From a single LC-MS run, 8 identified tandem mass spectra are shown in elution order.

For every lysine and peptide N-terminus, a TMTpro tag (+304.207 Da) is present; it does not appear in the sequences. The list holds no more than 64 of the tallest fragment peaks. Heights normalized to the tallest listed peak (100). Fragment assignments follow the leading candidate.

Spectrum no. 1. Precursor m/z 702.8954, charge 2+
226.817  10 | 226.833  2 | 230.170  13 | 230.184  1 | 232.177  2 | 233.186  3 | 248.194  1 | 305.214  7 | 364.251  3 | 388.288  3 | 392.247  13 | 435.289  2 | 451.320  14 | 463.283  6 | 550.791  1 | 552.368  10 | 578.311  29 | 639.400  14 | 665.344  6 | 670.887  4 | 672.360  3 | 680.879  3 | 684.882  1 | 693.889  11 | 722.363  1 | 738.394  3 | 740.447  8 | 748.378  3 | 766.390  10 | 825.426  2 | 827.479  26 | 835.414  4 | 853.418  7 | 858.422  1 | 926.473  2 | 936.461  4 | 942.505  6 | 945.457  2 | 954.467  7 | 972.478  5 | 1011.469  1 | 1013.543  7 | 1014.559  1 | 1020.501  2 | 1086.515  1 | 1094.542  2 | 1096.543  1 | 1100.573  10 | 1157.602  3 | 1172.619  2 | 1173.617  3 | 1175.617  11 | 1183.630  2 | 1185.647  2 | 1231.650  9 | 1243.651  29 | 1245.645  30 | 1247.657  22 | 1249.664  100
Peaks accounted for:
451.320 → y1
552.368 → y2
639.400 → y3
740.447 → y4
827.479 → y5
942.505 → y6
1013.543 → y7
392.247 → b1
463.283 → b2
578.311 → b3
665.344 → b4
766.390 → b5
853.418 → b6
954.467 → b7
748.378 → b5-18
835.414 → b6-18
936.461 → b7-18
364.251 → a1
435.289 → a2
738.394 → a5
825.426 → a6
926.473 → a7
693.889 → precursor-18^2+
305.214 → tag ion
Top hit: SADSTSTK - 0.99
Explained intensity: 41%; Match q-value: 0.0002; Precursor neutral mass: 1403.776 Da

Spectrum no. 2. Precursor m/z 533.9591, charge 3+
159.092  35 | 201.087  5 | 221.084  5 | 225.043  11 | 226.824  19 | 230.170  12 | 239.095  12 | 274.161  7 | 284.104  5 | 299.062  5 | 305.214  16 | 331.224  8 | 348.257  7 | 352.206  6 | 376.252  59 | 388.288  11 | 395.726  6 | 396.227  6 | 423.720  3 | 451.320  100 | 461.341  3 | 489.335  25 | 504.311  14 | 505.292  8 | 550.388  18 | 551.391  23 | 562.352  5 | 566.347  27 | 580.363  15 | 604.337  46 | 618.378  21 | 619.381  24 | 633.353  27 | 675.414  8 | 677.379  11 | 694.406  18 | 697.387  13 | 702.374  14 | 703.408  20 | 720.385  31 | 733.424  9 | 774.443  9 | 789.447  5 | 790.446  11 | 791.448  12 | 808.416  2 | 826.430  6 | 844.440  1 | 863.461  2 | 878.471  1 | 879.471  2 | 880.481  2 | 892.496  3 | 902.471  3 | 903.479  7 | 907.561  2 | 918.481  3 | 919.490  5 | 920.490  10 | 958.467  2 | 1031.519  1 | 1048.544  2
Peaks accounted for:
451.320 → y1
566.347 → y2
697.387 → y3
826.430 → y4
376.252 → b1
604.337 → b4
703.408 → b5
774.443 → b6
903.479 → b7
808.416 → y4-18
348.257 → a1
675.414 → a5
305.214 → tag ion
Top hit: ANGGVAEMDK - 0.99
Explained intensity: 40%; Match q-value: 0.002; Precursor neutral mass: 1598.855 Da

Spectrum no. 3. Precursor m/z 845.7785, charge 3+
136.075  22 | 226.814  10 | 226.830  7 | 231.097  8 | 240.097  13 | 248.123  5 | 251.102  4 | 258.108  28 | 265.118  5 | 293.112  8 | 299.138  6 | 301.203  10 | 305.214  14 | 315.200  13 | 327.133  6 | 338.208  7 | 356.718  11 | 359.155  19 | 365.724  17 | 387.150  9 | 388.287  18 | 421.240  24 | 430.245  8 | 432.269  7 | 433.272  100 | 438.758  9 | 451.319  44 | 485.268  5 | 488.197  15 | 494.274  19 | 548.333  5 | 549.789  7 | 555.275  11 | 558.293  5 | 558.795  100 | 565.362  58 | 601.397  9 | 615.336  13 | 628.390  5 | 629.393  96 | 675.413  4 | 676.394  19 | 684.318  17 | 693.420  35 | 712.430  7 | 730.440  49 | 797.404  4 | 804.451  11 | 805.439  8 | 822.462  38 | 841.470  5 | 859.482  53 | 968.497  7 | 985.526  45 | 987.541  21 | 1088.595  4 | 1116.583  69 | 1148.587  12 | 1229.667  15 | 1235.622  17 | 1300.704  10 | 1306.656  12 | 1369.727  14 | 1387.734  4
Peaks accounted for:
451.319 → y1
565.362 → y2
693.420 → y3
822.462 → y4
985.526 → y5
1148.587 → y6
1235.622 → y7
1306.656 → y8
433.272 → b1
629.393 → b3
730.440 → b4
859.482 → b5
987.541 → b6
1116.583 → b7
1229.667 → b8
1300.704 → b9
1387.734 → b10
548.333 → y2-17
675.413 → y3-18
676.394 → y3-17
804.451 → y4-18
805.439 → y4-17
968.497 → y5-17
712.430 → b4-18
841.470 → b5-18
1369.727 → b10-18
601.397 → a3
1088.595 → a7
231.097 → internal-TE
240.097 → internal-EQ-18
251.102 → internal-SY
258.108 → internal-EQ
265.118 → internal-YE-28
293.112 → internal-YE
299.138 → internal-YY-28
327.133 → internal-YY
359.155 → internal-TEQ
387.150 → internal-EQE
488.197 → internal-TEQE
555.275 → internal-PVTEQ
684.318 → internal-PVTEQE
136.075 → imm Y
305.214 → tag ion
Top hit: QPVTEQEIASYYEQNK - 0.99
Explained intensity: 76%; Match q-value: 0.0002; Precursor neutral mass: 2534.314 Da

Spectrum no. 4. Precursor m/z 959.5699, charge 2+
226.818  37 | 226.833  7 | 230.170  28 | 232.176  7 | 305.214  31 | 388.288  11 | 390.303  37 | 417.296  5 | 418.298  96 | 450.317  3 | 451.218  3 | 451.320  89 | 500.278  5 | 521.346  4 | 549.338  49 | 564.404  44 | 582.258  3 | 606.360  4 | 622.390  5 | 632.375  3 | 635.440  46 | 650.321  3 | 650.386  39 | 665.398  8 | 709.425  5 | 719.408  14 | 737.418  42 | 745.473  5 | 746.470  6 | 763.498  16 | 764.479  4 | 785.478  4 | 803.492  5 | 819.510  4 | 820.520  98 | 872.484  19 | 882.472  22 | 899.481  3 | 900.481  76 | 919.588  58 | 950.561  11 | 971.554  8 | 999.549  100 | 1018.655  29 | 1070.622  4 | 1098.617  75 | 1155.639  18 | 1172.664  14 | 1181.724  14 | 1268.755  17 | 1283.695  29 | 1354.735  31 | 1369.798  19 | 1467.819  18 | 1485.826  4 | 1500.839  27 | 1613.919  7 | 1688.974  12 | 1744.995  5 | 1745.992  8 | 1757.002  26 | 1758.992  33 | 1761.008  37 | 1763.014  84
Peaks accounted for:
451.320 → y1
564.404 → y2
635.440 → y3
763.498 → y4
820.520 → y5
919.588 → y6
1018.655 → y7
1181.724 → y8
1268.755 → y9
1369.798 → y10
1500.839 → y11
418.298 → b1
549.338 → b2
650.386 → b3
737.418 → b4
900.481 → b5
999.549 → b6
1098.617 → b7
1155.639 → b8
1283.695 → b9
1354.735 → b10
1467.819 → b11
746.470 → y4-17
803.492 → y5-17
632.375 → b3-18
719.408 → b4-18
882.472 → b5-18
390.303 → a1
521.346 → a2
622.390 → a3
709.425 → a4
872.484 → a5
971.554 → a6
1070.622 → a7
950.561 → precursor-18^2+
451.218 → internal-TSYV
305.214 → tag ion
Top hit: IMTSYVVGQALK - 0.99
Explained intensity: 76%; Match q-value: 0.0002; Precursor neutral mass: 1917.125 Da

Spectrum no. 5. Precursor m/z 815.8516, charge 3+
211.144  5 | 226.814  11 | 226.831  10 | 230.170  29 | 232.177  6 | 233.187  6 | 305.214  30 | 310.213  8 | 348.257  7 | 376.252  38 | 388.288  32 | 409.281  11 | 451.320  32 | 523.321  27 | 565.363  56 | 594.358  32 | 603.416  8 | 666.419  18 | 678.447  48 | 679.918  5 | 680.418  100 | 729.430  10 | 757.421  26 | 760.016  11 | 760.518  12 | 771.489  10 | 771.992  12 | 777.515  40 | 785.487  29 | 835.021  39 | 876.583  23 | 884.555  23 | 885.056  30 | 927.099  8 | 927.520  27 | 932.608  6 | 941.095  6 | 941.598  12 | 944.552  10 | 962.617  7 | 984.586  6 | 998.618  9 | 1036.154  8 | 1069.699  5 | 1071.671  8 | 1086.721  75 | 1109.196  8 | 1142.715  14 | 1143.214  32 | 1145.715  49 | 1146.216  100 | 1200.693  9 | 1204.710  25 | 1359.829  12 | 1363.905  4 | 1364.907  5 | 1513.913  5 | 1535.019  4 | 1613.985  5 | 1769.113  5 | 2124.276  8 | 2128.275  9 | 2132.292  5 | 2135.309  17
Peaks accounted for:
451.320 → y1
565.363 → y2
678.447 → y3
777.515 → y4
876.583 → y5
1086.721 → y7
760.016 → y8^2+
376.252 → b1
523.321 → b2
594.358 → b3
757.421 → b4
927.520 → b6
1359.829 → b7
680.418 → b7^2+
785.487 → b9^2+
835.021 → b10^2+
884.555 → b11^2+
941.095 → b12^2+
1069.699 → y7-17
348.257 → a1
729.430 → a4
211.144 → internal-PI
310.213 → internal-PIV
409.281 → internal-PIVV
603.416 → internal-GLK
305.214 → tag ion
760.518 → y8^2+ iso1
885.056 → b11^2+ iso1
941.598 → b12^2+ iso1
Top hit: AFAYGLKPIVVINK - 0.99
Explained intensity: 61%; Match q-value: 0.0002; Precursor neutral mass: 2444.533 Da

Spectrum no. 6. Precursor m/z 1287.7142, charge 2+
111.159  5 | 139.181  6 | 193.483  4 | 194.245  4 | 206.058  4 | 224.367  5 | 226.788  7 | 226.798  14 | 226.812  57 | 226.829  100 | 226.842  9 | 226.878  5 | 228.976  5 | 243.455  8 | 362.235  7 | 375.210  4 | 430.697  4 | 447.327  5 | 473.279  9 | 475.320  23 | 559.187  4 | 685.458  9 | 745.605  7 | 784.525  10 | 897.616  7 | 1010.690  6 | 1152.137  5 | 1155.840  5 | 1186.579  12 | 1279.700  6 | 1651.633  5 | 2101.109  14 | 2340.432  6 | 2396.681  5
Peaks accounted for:
473.279 → y4
1186.579 → y11
362.235 → b1
475.320 → b2
685.458 → b4
784.525 → b5
897.616 → b6
1010.690 → b7
447.327 → a2
Top hit: GLPLVLLTNYPSQTGQDLANR - 0.90
Explained intensity: 23%; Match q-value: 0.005; Precursor neutral mass: 2573.414 Da

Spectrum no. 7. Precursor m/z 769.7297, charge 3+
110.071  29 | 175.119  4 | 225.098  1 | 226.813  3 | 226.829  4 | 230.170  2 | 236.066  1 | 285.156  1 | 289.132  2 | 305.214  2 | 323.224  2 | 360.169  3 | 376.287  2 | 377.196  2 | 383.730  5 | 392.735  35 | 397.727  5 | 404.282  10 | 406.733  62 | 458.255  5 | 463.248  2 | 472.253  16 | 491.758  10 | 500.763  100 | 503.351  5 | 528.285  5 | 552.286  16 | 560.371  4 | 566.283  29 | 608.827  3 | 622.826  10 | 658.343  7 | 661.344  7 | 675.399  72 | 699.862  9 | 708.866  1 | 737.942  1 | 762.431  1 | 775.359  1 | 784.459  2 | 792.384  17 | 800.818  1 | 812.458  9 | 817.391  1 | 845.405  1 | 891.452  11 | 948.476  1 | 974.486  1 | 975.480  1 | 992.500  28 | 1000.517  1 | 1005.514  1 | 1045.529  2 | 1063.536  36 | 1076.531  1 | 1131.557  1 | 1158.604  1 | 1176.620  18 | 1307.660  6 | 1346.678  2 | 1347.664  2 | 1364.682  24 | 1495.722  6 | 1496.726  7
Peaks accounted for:
175.119 → y1
377.196 → y3
661.344 → y6
792.384 → y7
891.452 → y8
992.500 → y9
1063.536 → y10
1176.620 → y11
1307.660 → y12
1364.682 → y13
1495.722 → y14
404.282 → b1
503.351 → b2
560.371 → b3
675.399 → b4
812.458 → b5
406.733 → b5^2+
472.253 → b6^2+
1000.517 → b7
500.763 → b7^2+
1131.557 → b8
566.283 → b8^2+
622.826 → b9^2+
658.343 → b10^2+
708.866 → b11^2+
289.132 → y2-17
360.169 → y3-17
775.359 → y7-17
974.486 → y9-18
975.480 → y9-17
1045.529 → y10-18
1158.604 → y11-18
1346.678 → y13-18
1347.664 → y13-17
397.727 → b5-18^2+
463.248 → b6-18^2+
491.758 → b7-18^2+
699.862 → b11-18^2+
376.287 → a1
784.459 → a5
285.156 → internal-NGL
110.071 → imm H
305.214 → tag ion
1496.726 → y14 iso1
Top hit: VVGDHMGMLATVMNGLAMR - 0.99
Explained intensity: 86%; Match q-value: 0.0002; Precursor neutral mass: 2306.167 Da

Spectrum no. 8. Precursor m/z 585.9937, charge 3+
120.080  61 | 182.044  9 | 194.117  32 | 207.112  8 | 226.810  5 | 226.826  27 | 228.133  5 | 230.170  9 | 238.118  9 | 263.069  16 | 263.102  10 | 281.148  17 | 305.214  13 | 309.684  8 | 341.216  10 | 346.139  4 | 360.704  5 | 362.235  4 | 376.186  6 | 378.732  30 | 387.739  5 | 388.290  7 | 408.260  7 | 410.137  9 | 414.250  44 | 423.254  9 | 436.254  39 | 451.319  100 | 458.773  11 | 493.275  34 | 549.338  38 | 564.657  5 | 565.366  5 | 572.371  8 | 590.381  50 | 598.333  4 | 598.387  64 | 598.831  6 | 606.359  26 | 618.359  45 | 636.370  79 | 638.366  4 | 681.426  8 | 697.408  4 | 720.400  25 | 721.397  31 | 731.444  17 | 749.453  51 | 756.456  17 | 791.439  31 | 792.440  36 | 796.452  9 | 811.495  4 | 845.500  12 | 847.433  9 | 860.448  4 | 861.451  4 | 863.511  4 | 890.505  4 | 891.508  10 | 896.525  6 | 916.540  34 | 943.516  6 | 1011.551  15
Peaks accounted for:
451.319 → y1
598.387 → y2
860.448 → y4
436.254 → b1
549.338 → b2
636.370 → b3
749.453 → b4
896.525 → b5
1011.551 → b6
681.426 → y3-64
796.452 → y4-64
943.516 → y5-64
618.359 → b3-18
731.444 → b4-18
408.260 → a1
564.657 → precursor-64^3+
263.069 → internal-DM(+15.99)
263.102 → internal-FD
376.186 → internal-LFD
410.137 → internal-FDM(+15.99)
120.080 → imm F
305.214 → tag ion
861.451 → y4 iso1
Top hit: MISLFDM(+15.99)FK - 0.99
Explained intensity: 50%; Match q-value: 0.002; Precursor neutral mass: 1754.959 Da

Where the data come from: Protease for the digest: trypsin. What were the spectra measured on? Orbitrap Fusion Lumos.